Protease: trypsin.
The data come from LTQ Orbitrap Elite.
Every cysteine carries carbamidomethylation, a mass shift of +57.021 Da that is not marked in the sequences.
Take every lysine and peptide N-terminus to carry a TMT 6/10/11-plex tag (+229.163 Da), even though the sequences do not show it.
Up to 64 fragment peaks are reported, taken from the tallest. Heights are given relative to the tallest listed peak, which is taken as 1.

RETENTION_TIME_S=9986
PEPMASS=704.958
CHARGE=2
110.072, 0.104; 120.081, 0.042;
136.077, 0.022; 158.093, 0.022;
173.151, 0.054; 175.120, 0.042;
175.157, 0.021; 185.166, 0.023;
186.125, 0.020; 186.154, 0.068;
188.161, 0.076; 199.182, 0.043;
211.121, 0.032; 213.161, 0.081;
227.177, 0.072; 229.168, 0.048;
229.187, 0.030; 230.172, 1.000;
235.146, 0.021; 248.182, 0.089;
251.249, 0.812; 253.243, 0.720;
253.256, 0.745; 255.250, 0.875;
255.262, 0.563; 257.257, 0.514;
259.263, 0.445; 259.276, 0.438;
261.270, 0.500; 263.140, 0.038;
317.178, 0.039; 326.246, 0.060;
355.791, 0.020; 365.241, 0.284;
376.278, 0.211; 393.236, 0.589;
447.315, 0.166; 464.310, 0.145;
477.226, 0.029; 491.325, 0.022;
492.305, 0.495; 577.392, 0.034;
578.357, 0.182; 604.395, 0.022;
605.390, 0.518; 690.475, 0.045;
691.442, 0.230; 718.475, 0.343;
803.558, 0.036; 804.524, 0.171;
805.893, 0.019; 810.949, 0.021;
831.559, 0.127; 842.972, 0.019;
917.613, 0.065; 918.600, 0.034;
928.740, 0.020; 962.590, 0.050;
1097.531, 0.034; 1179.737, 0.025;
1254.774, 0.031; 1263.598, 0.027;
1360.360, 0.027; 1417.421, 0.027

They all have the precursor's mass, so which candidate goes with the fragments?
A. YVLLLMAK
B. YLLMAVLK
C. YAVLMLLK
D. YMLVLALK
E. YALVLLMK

A fits best.

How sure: 0.99
Fragment ions: 376.28 = y1, 447.32 = y2, 578.36 = y3, 691.44 = y4, 804.52 = y5, 917.61 = y6, 393.24 = b1, 492.31 = b2, 605.39 = b3, 718.48 = b4, 831.56 = b5, 365.24 = a1, 464.31 = a2, 577.39 = a3, 690.48 = a4, 326.25 = int VLL, 136.08 = immonium Y, 230.17 = whole tag